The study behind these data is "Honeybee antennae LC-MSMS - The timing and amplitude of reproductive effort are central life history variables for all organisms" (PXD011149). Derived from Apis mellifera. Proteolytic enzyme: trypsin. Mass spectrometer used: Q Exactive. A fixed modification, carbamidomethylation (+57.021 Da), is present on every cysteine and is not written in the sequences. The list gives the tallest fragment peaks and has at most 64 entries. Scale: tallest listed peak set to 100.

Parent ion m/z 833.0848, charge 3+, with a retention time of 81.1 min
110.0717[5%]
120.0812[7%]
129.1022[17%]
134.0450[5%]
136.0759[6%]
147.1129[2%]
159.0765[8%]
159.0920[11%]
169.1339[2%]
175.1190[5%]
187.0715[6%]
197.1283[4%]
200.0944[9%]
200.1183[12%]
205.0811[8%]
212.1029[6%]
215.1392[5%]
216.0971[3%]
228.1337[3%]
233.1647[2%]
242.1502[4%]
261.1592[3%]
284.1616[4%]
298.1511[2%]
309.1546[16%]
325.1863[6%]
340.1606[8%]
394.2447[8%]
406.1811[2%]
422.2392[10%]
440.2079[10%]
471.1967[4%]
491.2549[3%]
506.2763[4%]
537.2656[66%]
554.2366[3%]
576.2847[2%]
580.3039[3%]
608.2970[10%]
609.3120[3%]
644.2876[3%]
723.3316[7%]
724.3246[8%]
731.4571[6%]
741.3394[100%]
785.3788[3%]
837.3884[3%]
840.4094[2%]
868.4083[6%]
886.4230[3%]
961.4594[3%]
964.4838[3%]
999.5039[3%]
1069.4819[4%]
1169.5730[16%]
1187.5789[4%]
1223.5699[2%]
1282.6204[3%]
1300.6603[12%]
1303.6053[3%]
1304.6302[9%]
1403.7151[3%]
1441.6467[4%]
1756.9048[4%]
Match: KWPNQMTISTIQSAAVPPNLDAD
Chance of being right: 90%
Mods: none
Calculated monoisotopic mass: 2496.2319 Da
Mass error: +0.3 ppm
Bond coverage: 10 of 22
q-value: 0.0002
Measured neutral mass: 2496.233 Da
Order not shown by the fragments: K1-M6, S9-T10, Q12-A15, P18-D21
Labelled peaks:
| m/z | ion |
|---|---|
| 134.0450 | y1 |
| 205.0811 | y2 |
| 644.2876 | y6 |
| 741.3394 | y7 |
| 840.4094 | y8 |
| 785.3788 | b6 |
| 886.4230 | b7 |
| 999.5039 | b8 |
| 1187.5789 | b10 |
| 1300.6603 | b11 |
| 1756.9048 | b16 |
| 187.0715 | y2-18 |
| 723.3316 | y7-18 |
| 724.3246 | y7-17 |
| 964.4838 | y10-18 |
| 298.1511 | b2-17 |
| 868.4083 | b7-18 |
| 491.2549 | b8-18^2 |
| 1169.5730 | b10-18 |
| 159.0765 | internal SA |
| 169.1339 | internal VP-28 |
| 197.1283 | internal VP |
| 212.1029 | internal PN |
| 215.1392 | internal TI |
| 216.0971 | internal QS |
| 228.1337 | internal NL |
| 242.1502 | internal IQ |
| 309.1546 | internal PPN |
| 325.1863 | internal PNL |
| 340.1606 | internal PNQ |
| 422.2392 | internal PPNL |
| 537.2656 | internal PPNLD |
| 159.0920 | Imm-W |